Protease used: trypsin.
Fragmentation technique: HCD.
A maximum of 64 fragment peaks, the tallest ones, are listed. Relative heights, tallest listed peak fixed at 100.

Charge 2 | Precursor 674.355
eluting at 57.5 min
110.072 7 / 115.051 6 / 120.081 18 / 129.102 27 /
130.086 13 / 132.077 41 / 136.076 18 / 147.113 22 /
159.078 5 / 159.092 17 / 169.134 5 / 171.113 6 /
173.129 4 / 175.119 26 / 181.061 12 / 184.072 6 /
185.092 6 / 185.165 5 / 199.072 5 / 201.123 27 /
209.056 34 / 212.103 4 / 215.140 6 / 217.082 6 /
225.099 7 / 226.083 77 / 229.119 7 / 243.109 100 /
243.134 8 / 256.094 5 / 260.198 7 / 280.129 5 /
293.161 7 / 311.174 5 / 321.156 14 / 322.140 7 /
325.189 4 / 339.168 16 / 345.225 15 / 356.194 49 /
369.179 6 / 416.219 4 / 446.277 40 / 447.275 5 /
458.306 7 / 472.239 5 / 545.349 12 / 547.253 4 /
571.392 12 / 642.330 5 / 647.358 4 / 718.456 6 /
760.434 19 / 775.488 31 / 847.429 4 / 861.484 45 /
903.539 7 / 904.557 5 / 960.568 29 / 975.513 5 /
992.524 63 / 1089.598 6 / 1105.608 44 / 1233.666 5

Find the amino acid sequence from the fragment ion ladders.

Precursor m/z 674.355, charge 2+, neutral mass 1346.695 Da.

y series, C-terminal end first, starting from the mass of water plus a proton (19.018):
y1 147.113: +128.095 = K
y2 260.198: +113.085 = L/I
y3 446.277: +186.079 = W
y4 545.349: +99.072 = V
y6 760.434: +215.085 = a gap, perhaps N + T, or Q + S
y7 861.484: +101.050 = T
y8 992.524: +131.040 = M
y9 1105.608: +113.084 = L/I
y10 1233.666: +128.058 = Q
Step from the final y ion to the whole peptide (MH+): 114.04 = N

b series, read from the N-terminus, beginning at a proton (1.007):
b2 243.109: +242.102 = a gap, perhaps N + Q
b3 356.194: +113.085 = L/I

Reading, N- to C-terminus: NQLMT<215.085>VWLK (unresolved stretches are given as masses). Each L may be isoleucine.

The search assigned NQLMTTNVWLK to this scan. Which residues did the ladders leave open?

The gap of 215.085 is TN, calculated 215.091.
Peptide mass: 1346.702 Da (calculated).

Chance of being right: 99%
Labelled peaks:
- 129.10: y1-18
- 130.09: y1-17
- 147.11: y1
- 159.09: immonium W
- 225.10: b2-18
- 226.08: b2-17
- 243.11: b2
- 260.20: y2
- 339.17: b3-17
- 356.19: b3
- 446.28: y3
- 545.35: y4
- 760.43: y6
- 861.48: y7
- 992.52: y8
- 1105.61: y9
- 1233.67: y10